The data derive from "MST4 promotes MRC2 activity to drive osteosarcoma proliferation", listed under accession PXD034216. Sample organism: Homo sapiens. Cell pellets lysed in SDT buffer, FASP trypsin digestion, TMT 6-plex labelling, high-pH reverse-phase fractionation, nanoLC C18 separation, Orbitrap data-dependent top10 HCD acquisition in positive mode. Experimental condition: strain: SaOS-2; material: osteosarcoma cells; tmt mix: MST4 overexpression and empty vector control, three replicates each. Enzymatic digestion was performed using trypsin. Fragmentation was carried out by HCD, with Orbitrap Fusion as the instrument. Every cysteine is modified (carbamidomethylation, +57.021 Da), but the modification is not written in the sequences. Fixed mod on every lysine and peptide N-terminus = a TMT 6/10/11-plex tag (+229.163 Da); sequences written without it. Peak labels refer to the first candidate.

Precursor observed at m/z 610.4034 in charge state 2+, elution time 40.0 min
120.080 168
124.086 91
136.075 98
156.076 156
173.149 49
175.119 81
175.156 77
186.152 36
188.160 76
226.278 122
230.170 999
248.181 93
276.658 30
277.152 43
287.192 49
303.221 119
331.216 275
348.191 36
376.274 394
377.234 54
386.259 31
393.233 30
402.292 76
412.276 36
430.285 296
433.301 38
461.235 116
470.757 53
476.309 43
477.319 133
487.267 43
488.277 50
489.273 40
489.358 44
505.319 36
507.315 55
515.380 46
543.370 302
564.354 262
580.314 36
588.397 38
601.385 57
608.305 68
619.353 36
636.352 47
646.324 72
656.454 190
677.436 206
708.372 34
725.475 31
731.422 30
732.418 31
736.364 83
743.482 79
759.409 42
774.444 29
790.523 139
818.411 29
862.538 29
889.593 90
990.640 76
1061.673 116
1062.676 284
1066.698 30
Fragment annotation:
- 230.170: whole tag
- 303.221: a1
- 331.216: b1
- 376.274: y1
- 402.292: a2
- 412.276: b2-H2O
- 430.285: b2
- 477.319: y2
- 515.380: a3
- 543.370: b3
- 564.354: y3
- 656.454: b4
- 677.436: y4
- 725.475: b5-H2O
- 743.482: b5
- 790.523: y5
- 889.593: y6
ID: TVLLSTK, fairly high, 95%
Modified residues: only the fixed ones
Molecular formula: C50[13C]8H104N10[15N]2O15
Matched intensity: 55%
Cleavages seen: 6 of 6
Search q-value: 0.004
Measured neutral mass: 1218.792 Da
Residues the ladder does not order: none